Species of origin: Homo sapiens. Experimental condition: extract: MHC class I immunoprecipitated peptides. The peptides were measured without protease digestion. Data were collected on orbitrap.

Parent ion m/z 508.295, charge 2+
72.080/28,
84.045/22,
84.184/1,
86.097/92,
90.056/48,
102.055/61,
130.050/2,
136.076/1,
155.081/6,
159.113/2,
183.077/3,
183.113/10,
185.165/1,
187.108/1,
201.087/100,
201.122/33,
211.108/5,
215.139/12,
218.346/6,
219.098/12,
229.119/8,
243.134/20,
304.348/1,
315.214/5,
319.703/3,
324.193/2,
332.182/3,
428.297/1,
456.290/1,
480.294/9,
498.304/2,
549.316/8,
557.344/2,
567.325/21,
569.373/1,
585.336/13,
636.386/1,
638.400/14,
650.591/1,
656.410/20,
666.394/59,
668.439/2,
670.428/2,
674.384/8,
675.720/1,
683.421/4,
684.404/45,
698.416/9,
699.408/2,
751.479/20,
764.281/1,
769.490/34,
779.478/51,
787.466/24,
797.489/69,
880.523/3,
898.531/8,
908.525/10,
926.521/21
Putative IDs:
#1 EVIRSVLEA (0.99)
Theoretical neutral mass: 1014.5710 Da; Intensity explained: 86%; From protein: Toll-interacting protein (TOLLIP, Q9H0E2); Precursor neutral mass: 1014.575 Da
Fragment matches:
mz,ion
72.080,immonium V
84.045,immonium E-18
86.097,immonium L/I
90.056,y_1
102.055,a_1
159.113,SV-28 internal
187.108,SV internal
201.087,y_2-18
201.122,a_2
211.108,b_2-18
215.139,LE-28 internal
219.098,y_2
229.119,b_2
243.134,LE internal
324.193,b_3-18
332.182,y_3
480.294,b_4-18
498.304,b_4
557.344,a_5
567.325,b_5-18
585.336,b_5
656.410,a_6
666.394,b_6-18
674.384,y_6
684.404,b_6
769.490,a_7
779.478,b_7-18
787.466,y_7
797.489,b_7
908.525,b_8-18